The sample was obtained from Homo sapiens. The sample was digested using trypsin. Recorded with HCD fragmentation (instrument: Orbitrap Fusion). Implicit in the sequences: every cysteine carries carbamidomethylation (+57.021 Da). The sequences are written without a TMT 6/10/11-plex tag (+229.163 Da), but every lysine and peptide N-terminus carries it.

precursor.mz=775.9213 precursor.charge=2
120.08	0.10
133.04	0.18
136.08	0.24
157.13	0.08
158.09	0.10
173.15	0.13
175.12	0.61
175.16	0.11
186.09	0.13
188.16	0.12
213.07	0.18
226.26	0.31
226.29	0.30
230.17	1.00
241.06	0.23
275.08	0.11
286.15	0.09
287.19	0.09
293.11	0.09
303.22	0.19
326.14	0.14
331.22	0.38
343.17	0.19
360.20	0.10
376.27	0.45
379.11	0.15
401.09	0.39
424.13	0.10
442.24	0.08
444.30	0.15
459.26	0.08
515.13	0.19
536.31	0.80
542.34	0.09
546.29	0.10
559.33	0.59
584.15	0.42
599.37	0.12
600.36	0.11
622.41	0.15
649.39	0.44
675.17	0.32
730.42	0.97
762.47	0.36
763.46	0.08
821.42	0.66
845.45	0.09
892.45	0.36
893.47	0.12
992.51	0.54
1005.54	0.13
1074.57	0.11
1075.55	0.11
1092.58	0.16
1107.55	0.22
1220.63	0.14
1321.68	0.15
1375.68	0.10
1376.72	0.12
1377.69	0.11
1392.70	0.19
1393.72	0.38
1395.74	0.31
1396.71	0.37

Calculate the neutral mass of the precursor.
In daltons, 1549.828, from (m/z − 1.00728) × 2.

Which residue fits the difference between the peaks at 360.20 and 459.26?
Taking the difference yields 99.06, in agreement with valine (V), residue mass 99.07.

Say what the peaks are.
120.08 [immonium F] | 158.09 [y1-17] | 175.12 [y1] | 230.17 [whole tag] | 286.15 [y2-17] | 303.22 [a1] | 331.22 [b1] | 343.17 [y3-17] | 360.20 [y3] | 442.24 [y4-17] | 444.30 [b2] | 459.26 [y4] | 546.29 [y5] | 559.33 [b3] | 730.42 [y7] | 821.42 [b5] | 845.45 [y8] | 892.45 [b6] | 992.51 [y9] | 1005.54 [b7] | 1074.57 [b8-18] | 1092.58 [b8] | 1107.55 [y10] | 1220.63 [y11] | 1376.72 [b11]

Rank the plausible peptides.
TLDFDALSVGQR
P(correct): 0.99

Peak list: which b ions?
b1, b2, b3, b5, b6, b7, b8 and b11.

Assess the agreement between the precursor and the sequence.
theoretical_mz=775.9224; error=-1.5 ppm.

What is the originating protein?
Isoform LCRMP-4 of Dihydropyrimidinase-related protein 3 (DPYSL3, Q14195-2), residues 49 to 60.

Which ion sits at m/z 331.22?
You are looking at b1 at m/z 331.22, which corresponds to the first residue (T), charge 1+.